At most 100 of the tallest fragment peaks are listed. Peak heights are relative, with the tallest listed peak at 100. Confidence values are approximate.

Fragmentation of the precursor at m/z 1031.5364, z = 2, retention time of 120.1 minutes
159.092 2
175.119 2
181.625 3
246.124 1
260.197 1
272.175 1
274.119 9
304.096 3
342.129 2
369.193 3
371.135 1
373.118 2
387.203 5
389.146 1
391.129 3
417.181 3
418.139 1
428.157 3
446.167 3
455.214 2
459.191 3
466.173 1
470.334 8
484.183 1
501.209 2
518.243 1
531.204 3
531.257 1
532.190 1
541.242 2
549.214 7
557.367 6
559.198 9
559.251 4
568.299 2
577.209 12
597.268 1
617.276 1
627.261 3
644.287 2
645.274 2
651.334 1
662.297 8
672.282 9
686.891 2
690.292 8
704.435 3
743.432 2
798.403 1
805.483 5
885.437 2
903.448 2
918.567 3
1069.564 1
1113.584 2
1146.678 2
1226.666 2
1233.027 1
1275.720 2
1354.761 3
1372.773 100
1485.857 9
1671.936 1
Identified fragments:
| m/z | ion |
|---|---|
| 260.197 | y(2) |
| 470.334 | y(4) |
| 557.367 | y(5) |
| 704.435 | y(6) |
| 805.483 | y(7) |
| 918.567 | y(8) |
| 1146.678 | y(10) |
| 1275.720 | y(11) |
| 1372.773 | y(12) |
| 686.891 | y(12)++ |
| 1485.857 | y(13) |
| 743.432 | y(13)++ |
| 1671.936 | y(14) |
| 304.096 | b(3) |
| 391.129 | b(4) |
| 577.209 | b(5) |
| 690.292 | b(6) |
| 1354.761 | y(12)-H2O |
| 373.118 | b(4)-H2O |
| 559.198 | b(5)-H2O |
| 672.282 | b(6)-H2O |
| 549.214 | a(5) |
| 662.297 | a(6) |
| 246.124 | internal-SW-CO |
| 274.119 | internal-SW |
| 342.129 | internal-PED |
| 369.193 | internal-SWI-H2O |
| 371.135 | internal-DSW-H2O |
| 387.203 | internal-SWI |
| 389.146 | internal-DSW |
| 446.167 | internal-GDSW |
| 455.214 | internal-IPED |
| 568.299 | internal-PEDLL |
| 159.092 | Imm-W |
Sequences that fit:
  MGDSWIPEDLLTFSPILK [very high]
PTMs: none | Monoisotopic mass: 2061.0493 Da | Precursor error: +4.4 ppm | Bond coverage: 12 of 17 | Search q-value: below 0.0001

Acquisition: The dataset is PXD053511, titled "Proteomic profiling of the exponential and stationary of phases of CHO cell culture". Derived from Cricetulus griseus. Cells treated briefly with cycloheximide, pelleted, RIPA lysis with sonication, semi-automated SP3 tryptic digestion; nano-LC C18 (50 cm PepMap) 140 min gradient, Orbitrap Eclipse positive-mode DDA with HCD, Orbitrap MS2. Sample details: strain: CHO-K1GS (non-antibody producing); material: cell pellet; medium: CD FortiCHO with 4 mM L-glutamine; treatment: cycloheximide before harvest; dose: 100 µg/ml for 5 min; time: 96 h (exponential phase). Proteins were digested with trypsin. The spectra come from Orbitrap Eclipse, and fragmentation was by HCD.